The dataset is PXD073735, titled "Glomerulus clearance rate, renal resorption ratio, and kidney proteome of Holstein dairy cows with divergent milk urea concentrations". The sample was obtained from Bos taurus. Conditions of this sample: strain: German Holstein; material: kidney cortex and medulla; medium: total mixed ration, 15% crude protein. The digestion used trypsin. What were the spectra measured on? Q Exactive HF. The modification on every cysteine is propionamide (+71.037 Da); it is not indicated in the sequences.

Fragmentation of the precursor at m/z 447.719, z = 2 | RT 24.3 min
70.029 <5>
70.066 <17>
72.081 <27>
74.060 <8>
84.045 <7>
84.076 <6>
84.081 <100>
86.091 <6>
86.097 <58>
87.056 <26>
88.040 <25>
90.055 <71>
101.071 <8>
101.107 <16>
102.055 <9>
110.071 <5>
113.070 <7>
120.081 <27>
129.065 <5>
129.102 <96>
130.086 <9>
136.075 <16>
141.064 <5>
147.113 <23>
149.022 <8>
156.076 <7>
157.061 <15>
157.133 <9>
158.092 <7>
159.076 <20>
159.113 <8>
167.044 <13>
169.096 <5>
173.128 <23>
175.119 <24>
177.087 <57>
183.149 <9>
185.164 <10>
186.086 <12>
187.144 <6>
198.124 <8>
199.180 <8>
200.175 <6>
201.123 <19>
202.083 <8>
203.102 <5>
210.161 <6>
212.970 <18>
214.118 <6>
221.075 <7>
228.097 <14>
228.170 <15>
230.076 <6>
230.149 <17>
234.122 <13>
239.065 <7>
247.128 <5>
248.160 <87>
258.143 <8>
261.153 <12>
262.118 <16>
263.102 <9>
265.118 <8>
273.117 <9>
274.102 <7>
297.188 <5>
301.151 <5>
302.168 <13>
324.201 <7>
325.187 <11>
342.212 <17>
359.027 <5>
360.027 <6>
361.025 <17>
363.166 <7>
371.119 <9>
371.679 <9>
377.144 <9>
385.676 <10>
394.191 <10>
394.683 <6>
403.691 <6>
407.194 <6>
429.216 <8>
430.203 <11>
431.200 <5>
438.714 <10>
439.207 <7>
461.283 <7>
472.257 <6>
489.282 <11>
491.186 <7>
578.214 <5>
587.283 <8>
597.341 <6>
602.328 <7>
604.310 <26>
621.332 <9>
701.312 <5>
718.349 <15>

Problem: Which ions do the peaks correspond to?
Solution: 90.055 -> y1 +A; 177.087 -> y2 +S; 228.170 -> b2 +KV; 342.212 -> b3 +N; 489.282 -> b4 +F; 604.310 -> b5 +D; 718.349 -> b6 +N; 159.076 -> y2-18; 273.117 -> y3-18; 274.102 -> y3-17; 210.161 -> b2-18; 324.201 -> b3-18; 325.187 -> b3-17; 472.257 -> b4-17; 587.283 -> b5-17; 394.191 -> b7-18^2+; 394.683 -> b7-17^2+; 101.107 -> a1; 200.175 -> a2; 438.714 -> precursor-18^2+; 439.207 -> precursor-17^2+; 377.144 -> internal NFD; 491.186 -> internal NFDN; 72.081 -> imm(V); 84.081 -> imm(K-17); 87.056 -> imm(N); 88.040 -> imm(D); 120.081 -> imm(F)

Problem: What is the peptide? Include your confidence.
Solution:
* KVNFDNSA, probability 99%

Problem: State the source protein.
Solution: Two pore channel 3 (TPC3, C4IXV8), residues 761 to 768.

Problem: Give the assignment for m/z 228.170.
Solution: Peak at m/z 228.170, assigned b2: the first 2 residues (KV), charge 1+.